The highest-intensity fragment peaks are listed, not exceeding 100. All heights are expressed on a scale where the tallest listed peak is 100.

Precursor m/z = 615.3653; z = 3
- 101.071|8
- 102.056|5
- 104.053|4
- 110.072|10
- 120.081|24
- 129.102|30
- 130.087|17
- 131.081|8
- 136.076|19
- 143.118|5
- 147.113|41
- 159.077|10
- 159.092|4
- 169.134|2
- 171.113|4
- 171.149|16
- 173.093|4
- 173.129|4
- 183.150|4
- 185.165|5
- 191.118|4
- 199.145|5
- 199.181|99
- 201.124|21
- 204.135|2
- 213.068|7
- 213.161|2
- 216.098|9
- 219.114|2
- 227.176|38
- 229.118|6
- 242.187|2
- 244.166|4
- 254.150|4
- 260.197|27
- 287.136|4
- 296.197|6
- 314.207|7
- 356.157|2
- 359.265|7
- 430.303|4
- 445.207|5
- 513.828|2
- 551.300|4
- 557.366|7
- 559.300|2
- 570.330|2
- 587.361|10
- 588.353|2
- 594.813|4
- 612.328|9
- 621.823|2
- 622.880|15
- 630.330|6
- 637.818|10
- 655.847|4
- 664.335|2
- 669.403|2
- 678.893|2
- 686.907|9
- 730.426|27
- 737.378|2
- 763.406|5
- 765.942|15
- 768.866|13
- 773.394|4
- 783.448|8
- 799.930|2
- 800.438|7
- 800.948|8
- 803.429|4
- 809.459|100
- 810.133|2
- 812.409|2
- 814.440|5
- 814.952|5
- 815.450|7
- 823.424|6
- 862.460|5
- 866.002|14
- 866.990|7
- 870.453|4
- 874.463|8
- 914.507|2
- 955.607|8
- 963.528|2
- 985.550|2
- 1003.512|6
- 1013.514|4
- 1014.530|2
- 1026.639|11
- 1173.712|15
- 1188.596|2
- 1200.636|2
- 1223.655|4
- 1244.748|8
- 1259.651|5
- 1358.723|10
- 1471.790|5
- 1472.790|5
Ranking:
- LLSASQAFAAQRGLAVLK: 99%
Elemental formula: C83H142N24O23 | Theoretical neutral mass: 1843.0680 Da | Share of listed intensity explained: 68% | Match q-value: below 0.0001 | From protein: 1-acyl-sn-glycerol-3-phosphate acyltransferase epsilon (Agpat5, Q9D1E8) | Protein positions: 184-201 | Measured neutral mass: 1843.074 Da | Order not shown by the fragments: A10-L14
Peaks accounted for:
imm Q: 101.071
imm F: 120.081
y1-H2O+: 129.102
y1-NH3+: 130.087
int(SA-CO): 131.081
int(GL-CO): 143.118
y1+: 147.113
int(SA): 159.077
int(GL): 171.113
int(LS-CO): 173.129
int(VL-CO): 185.165
int(AF-CO): 191.118
a2+: 199.181
int(LS): 201.124
int(VL): 213.161
int(SQ): 216.098
int(AF): 219.114
b2+: 227.176
y2-H2O+: 242.187
y2+: 260.197
int(ASQ): 287.136
b3-H2O+: 296.197
b3+: 314.207
y3+: 359.265
y4+: 430.303
y10++: 513.828
y11++: 587.361
y12++: 622.880
y13++: 686.907
y14++: 730.426
y15++: 765.942
b8-H2O+: 800.438
y16-NH3++: 800.948
y16++: 809.459
y17++: 866.002
y9+: 955.607
y10+: 1026.639
y11+: 1173.712
y12+: 1244.748

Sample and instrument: This sample is of Mus musculus origin. Conditions of this sample: strain: C57BL/10J; extract: SDS lysate, MED FASP LysC and trypsin digest. Digested with trypsin. The mass spectrometer used was Q Exactive HF, with HCD as the fragmentation method.